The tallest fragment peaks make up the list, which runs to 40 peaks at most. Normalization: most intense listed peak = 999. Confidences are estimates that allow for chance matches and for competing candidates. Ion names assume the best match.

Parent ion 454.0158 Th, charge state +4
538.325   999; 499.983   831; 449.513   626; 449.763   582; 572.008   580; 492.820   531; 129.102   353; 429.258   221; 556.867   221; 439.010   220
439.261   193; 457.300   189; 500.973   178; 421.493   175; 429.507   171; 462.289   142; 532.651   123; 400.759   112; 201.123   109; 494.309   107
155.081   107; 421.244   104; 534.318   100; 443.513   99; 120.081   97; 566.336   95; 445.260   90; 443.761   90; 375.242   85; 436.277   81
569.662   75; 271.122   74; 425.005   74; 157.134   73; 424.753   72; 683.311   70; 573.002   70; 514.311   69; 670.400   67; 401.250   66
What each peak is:
y7 2+: 400.759
y8 2+ +L: 457.300
y9 2+ +A: 492.820
y10 2+ +K: 556.867
y14 3+: 499.983
y14 4+: 375.242
y15 3+ +D: 538.325
y16 3+ +T: 572.008
y16 4+: 429.258
y6-NH3: 670.400
b5-H2O 2+: 271.122
b7-H2O: 683.311
parent-H2O 4+: 449.513
parent-NH3 4+: 449.763
y16 4+ isotope: 429.507
Peptide candidates:
1. (ac)-GTDSRAAKALLARARTL - 90%
Molecular formula: C76H137N27O24 | Monoisotopic mass: 1812.0330 Da | Precursor error: +0.6 ppm | Explained intensity: 64% | Protein: Glutamate--cysteine ligase regulatory subunit (GCLM, P48507) | Organism: Homo sapiens | Neutral mass: 1812.034 Da | Order taken from the database: S4-A7, L11-L17

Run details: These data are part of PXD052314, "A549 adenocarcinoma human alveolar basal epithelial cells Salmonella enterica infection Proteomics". The study's record names Escherichia coli and Homo sapiens. Sample conditions: strain: A549; material: cells. Prep note: protease digestion skipped. Instrument: Orbitrap Exploris 480, HCD.